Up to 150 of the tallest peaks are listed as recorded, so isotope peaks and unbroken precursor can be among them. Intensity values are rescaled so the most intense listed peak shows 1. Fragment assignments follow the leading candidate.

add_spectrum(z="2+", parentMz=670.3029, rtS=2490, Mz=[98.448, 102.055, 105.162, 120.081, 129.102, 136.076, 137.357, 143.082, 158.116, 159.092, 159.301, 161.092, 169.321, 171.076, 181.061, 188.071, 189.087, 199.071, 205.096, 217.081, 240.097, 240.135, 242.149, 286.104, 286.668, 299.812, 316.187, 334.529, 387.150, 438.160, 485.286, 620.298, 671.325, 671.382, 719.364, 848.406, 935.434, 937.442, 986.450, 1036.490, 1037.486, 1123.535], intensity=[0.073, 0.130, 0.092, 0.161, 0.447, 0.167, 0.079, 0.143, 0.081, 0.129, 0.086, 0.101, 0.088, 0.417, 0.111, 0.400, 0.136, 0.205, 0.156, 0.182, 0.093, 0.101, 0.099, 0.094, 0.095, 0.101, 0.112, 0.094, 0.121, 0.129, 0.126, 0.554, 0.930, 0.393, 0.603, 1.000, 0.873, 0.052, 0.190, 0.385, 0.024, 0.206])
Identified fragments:
| m/z | ion |
|---|---|
| 205.096 | y1+ |
| 620.298 | y4+ |
| 719.364 | y5+ |
| 848.406 | y6+ |
| 935.434 | y7+ |
| 1036.490 | y8+ |
| 1123.535 | y9+ |
| 217.081 | b2+ |
| 199.071 | b2-H2O+ |
| 286.104 | b3-H2O+ |
| 387.150 | b4-H2O+ |
| 986.450 | b9-H2O+ |
| 102.055 | a1+ |
| 189.087 | a2+ |
| 159.092 | W immonium |
| 1037.486 | y8+ iso1 |
Potential peptides:
* ESSTSEVQRMW: 0.99
Modifications: none
Precursor mass error: +2.9 ppm
Matched intensity: 51%
Bond coverage: 7 of 10
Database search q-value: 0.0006
Protein: Desmocollin-2 (DSC2, Q02487)
Residues: 613-623
Observed mass: 1338.591 Da

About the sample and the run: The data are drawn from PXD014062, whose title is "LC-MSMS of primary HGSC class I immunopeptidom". The analysed material came from Homo sapiens. Recorded for this sample: material: ovarian tumor tissue; clinical group: high-grade serous ovarian carcinoma; extract: MHC class I immunoprecipitated peptides (W6/32). No digest: the peptides were measured without adding a protease. Tandem mass spectra were obtained on Q Exactive HF.